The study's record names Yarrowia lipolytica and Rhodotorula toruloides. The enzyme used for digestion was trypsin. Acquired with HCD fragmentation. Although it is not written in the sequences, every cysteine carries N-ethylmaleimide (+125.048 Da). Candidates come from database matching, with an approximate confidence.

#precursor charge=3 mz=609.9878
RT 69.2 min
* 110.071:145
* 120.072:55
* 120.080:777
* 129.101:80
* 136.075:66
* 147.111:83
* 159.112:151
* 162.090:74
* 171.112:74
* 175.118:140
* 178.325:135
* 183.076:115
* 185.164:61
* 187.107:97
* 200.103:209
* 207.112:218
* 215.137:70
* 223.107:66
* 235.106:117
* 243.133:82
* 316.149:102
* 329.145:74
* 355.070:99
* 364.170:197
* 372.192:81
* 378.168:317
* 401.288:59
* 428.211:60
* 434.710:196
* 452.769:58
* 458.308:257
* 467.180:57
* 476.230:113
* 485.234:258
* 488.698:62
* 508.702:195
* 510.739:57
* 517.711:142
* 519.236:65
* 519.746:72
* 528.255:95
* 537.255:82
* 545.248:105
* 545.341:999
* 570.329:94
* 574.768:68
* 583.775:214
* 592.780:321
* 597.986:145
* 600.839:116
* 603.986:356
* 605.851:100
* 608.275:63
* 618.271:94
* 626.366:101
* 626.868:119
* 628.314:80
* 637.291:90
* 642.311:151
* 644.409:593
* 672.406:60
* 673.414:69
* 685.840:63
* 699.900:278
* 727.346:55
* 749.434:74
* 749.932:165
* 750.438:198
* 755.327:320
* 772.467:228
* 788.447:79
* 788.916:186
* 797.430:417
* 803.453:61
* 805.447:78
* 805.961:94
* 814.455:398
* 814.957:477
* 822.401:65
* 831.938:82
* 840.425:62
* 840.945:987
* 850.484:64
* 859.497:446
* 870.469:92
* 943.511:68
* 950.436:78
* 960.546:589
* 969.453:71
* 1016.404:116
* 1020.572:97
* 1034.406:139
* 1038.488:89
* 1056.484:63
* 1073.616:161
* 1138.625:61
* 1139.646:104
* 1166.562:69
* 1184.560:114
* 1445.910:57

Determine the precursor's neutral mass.
1826.942 Da, the result of (m/z minus 1.00728) times 3.

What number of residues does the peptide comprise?
The peptide has 16 residues.

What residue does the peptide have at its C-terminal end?
R (arginine).

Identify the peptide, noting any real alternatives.
- FSHVM[Oxidation]HLTSQVSGLLR [99%]

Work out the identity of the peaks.
175.12 -> y1 | 401.29 -> y3 | 458.31 -> y4 | 545.34 -> y5 | 644.41 -> y6 | 772.47 -> y7 | 859.50 -> y8 | 960.55 -> y9 | 1073.62 -> y10 | 605.85 -> y11 2+ | 797.43 -> y14 2+ | 840.95 -> y15 2+ | 235.11 -> b2 | 618.27 -> b5 | 755.33 -> b6 | 378.17 -> b6 2+ | 434.71 -> b7 2+ | 969.45 -> b8 | 485.23 -> b8 2+ | 1056.48 -> b9 | 1184.56 -> b10 | 592.78 -> b10 2+ | 642.31 -> b11 2+ | 943.51 -> y9-NH3 | 788.92 -> y14-NH3 2+ | 831.94 -> y15-H2O 2+ | 476.23 -> b8-H2O 2+ | 1038.49 -> b9-H2O | 519.75 -> b9-H2O 2+ | 583.78 -> b10-H2O 2+ | 207.11 -> a2 | 603.99 -> p-H2O 3+ | 159.11 -> VS-CO internal | 171.11 -> GL internal | 187.11 -> VS internal | 215.14 -> LT internal | 110.07 -> immonium H | 120.08 -> immonium F

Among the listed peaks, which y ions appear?
y1, y3, y4, y5, y6, y7, y8, y9, y10, y11, y14 and y15.

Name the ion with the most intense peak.
For m/z 545.341, the assignment is y5: the last 5 residues (SGLLR), charge 1+.

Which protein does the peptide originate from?
Anthranilate synthase component I (Rt10032_c08g3452, A0A511KHL7, Rhodotorula toruloides), residues 399 to 414; it is shared, with other genes numbering 2.